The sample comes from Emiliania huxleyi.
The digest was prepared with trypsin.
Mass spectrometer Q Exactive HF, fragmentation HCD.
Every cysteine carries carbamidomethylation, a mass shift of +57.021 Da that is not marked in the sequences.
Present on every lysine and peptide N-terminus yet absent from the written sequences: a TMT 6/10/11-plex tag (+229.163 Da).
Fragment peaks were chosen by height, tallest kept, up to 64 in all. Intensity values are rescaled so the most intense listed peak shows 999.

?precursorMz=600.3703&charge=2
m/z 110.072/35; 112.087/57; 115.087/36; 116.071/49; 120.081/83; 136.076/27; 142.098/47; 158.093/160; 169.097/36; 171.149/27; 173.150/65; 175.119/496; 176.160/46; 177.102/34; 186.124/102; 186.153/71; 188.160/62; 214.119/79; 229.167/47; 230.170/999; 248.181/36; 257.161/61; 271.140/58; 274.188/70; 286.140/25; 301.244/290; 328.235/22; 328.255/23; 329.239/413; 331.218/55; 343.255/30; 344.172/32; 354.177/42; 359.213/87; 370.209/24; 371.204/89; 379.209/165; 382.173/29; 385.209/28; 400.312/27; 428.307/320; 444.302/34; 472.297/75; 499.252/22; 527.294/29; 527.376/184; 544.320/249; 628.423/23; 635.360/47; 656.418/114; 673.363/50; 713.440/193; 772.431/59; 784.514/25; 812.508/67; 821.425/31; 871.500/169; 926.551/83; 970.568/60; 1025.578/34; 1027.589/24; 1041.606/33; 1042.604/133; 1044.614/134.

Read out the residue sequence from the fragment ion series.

The 2+ precursor at m/z 600.3703 corresponds to a neutral mass of 1198.726 Da.

The y series goes from the C-terminus, and its starting value is water plus a proton (19.018):
y1 175.119: +156.101 = R
y2 274.188: +99.069 = V
y ion 544.320: +270.132 = a gap (could be N + R, in either order)
y ion 673.363: +129.043 = E
y ion 772.431: +99.068 = V
y ion 871.500: +99.069 = V
From: last y ion; to: whole peptide (MH+); difference: 328.23 = V with the terminal +229.16

Start at 1.007 (a proton) and follow the b series from the N-terminus:
b1 329.239: +328.232 = V with the terminal +229.16
b2 428.307: +99.068 = V
b3 527.376: +99.069 = V
b4 656.418: +129.042 = E
b5 713.440: +57.022 = G
b6 812.508: +99.068 = V
b7 926.551: +114.043 = N
What is left from the last b ion to MH+ less water: 255.17 = a gap (could be R + V, in either order)

Matched to VVVEGVNVR, 1198.724 Da calc.

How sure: confident, 99%
Marked peaks: imm. R-17 at 112.087; y(1)-17 at 158.093; y(1) at 175.119; int(VN-28) at 186.124; int(VN) at 214.119; intact tag at 230.170; y(2)-17 at 257.161; int(GVN) at 271.140; y(2) at 274.188; int(VEG) at 286.140; a(1) at 301.244; b(1) at 329.239; int(GVNV) at 370.209; y(3)-17 at 371.204; int(VVEG) at 385.209; a(2) at 400.312; b(2) at 428.307; y(5)-17 at 527.294; b(3) at 527.376; y(5) at 544.320; a(4) at 628.423; b(4) at 656.418; y(6) at 673.363; b(5) at 713.440; y(7) at 772.431; a(6) at 784.514; b(6) at 812.508; y(8) at 871.500; b(7) at 926.551